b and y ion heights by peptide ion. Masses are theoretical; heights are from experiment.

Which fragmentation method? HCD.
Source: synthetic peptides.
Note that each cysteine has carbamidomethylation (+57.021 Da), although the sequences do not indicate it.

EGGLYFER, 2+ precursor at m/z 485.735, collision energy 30
175.1190 160 y1
187.0713 20 b2
244.0928 60 b3
304.1616 190 y2
307.6503 50 y4²⁺
451.2299 719 y3
614.2933 999 y4
727.3774 50 y5
784.3988 120 y6
841.4203 100 y7

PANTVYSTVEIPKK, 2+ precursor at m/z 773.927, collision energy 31
147.1128 120 y1
169.0972 260 b2
275.2078 60 y2
283.1401 470 b3
372.2605 999 y3
384.1878 420 b4
483.2562 250 b5
485.3446 210 y4
614.3872 70 y5
646.3195 100 b6
689.8824 70 y12²⁺
713.4556 70 y6
725.4010 40 y13²⁺
733.3515 40 b7
814.5033 120 y7
834.3992 40 b8
901.5353 350 y8
1062.5103 100 b10
1064.5986 909 y9
1163.6670 230 y10
1264.7147 150 y11
1378.7577 120 y12
1449.7948 50 y13

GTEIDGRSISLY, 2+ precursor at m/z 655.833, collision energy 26
159.0764 180 b2
182.0812 809 y1
288.1190 460 b3
295.1652 500 y2
382.1973 170 y3
401.2031 130 b4
408.6960 10 b8²⁺
465.2380 40 b9²⁺
495.2813 20 y4
508.7540 210 b10²⁺
512.2771 40 y9²⁺
516.2300 70 b5
565.2960 120 b11²⁺
576.7984 50 y10²⁺
582.3134 10 y5
729.3526 110 b7
738.4145 30 y6
795.4359 370 y7
816.3846 90 b8
910.4629 999 y8
929.4687 549 b9
1016.5007 679 b10
1023.5469 460 y9
1129.5848 500 b11
1152.5895 150 y10

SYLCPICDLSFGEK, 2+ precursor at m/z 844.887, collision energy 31
147.1128 60 y1
251.1026 949 b2
276.1554 20 y2
333.1768 80 y3
364.1867 400 b3
480.2453 110 y4
524.2173 40 b4
567.2773 210 y5
583.2816 190 y10²⁺
663.2969 180 y11²⁺
680.3614 140 y6
795.3883 100 y7
955.4189 290 y8
1068.5031 90 y9
1165.5558 999 y10
1325.5864 180 y11
1438.6705 50 y12

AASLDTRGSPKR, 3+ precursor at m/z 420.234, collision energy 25
143.0815 120 b2
175.1190 20 y1
230.1135 20 b3
401.2381 180 y7²⁺
458.7516 110 y8²⁺
515.2936 100 y9²⁺
558.8096 999 y10²⁺
594.3282 230 y11²⁺

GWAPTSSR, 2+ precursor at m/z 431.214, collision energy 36
175.1190 160 y1
244.1080 699 b2
262.1510 30 y2
274.1454 220 y5²⁺
315.1452 20 b3
349.1830 160 y3
450.2307 370 y4
547.2834 999 y5
618.3206 549 y6

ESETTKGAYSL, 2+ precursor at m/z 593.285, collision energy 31
132.1019 629 y1
217.0819 230 b2
219.1339 999 y2
638.3508 190 y6
733.3363 130 b7
739.3985 280 y7
804.3734 130 b8
840.4462 300 y8
967.4367 120 b9
969.4888 140 y9
1054.4688 100 b10

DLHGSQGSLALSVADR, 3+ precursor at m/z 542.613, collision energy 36
175.1190 360 y1
290.1459 50 y2
361.1830 280 y3
366.1772 150 b3
391.6750 50 b8²⁺
423.1987 70 b4
448.2170 30 b9²⁺
460.2514 290 y4
483.7356 10 b10²⁺
510.2307 80 b5
547.2834 999 y5
638.2892 70 b6
660.3675 579 y6
695.3107 140 b7
731.4046 410 y7
782.3428 330 b8
844.4887 70 y8
895.4268 160 b9
966.4639 210 b10

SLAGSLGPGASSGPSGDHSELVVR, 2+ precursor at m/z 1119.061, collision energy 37
175.1190 250 y1
201.1234 260 b2
274.1874 150 y2
373.2558 160 y3
486.3398 210 y4
615.3824 110 y5
626.8177 120 y12²⁺
670.3337 120 y13²⁺
702.4145 220 y6
713.8497 100 y14²⁺
826.4053 290 y17²⁺
839.4734 999 y7
854.9161 250 y18²⁺
1011.5218 230 y9
1195.6066 460 y11
1252.6281 480 y12
1339.6600 280 y13
1426.6921 500 y14
1497.7292 130 y15
1554.7507 100 y16
1651.8035 330 y17
1708.8250 390 y18

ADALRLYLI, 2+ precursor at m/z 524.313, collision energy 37
132.1019 649 y1
187.0713 390 b2
245.1860 260 y2
258.1085 140 b3
264.1505 50 b5²⁺
527.2936 509 b5
640.3777 529 b6
677.4344 190 y5
790.5186 230 y6
803.4410 999 b7
861.5557 539 y7
916.5251 310 b8
976.5826 240 y8

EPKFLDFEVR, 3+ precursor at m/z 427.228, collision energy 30
175.1190 284 y1
274.1874 999 y2
275.6528 137 y4²⁺
403.2299 820 y3
527.2900 21 y8²⁺
550.2984 683 y4
665.3253 400 y5
778.4094 21 y6
925.4778 21 y7